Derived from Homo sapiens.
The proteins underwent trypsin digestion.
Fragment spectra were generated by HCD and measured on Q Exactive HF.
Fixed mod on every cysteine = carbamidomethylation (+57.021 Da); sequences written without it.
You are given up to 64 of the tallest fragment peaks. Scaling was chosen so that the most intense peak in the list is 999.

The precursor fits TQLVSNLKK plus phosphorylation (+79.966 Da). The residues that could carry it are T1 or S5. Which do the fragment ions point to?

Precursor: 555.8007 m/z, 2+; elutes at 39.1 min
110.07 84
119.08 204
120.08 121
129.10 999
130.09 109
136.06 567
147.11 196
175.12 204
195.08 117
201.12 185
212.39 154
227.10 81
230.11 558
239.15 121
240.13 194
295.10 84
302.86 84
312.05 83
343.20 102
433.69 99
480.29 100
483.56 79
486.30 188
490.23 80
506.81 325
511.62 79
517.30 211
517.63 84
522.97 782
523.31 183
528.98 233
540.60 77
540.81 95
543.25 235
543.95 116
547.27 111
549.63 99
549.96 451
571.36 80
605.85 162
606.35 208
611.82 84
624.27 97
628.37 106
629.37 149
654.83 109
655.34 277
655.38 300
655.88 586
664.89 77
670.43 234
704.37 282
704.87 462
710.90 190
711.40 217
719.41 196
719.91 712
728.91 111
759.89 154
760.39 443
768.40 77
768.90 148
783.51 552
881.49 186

The modification sits at S5, so the peptide is TQLVS[Phospho]NLKK. On the basis of b2 at 230.11, b3 at 343.20 and y7 at 881.49, the site that fits is S5, not T1.

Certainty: 99%
Peak labels:
129.10  y1-H2O
130.09  y1-NH3
147.11  y1
230.11  b2
343.20  b3
506.81  parent-H3PO4++
571.36  y5-H3PO4
670.43  y6-H3PO4
768.40  y6
783.51  y7-H3PO4
881.49  y7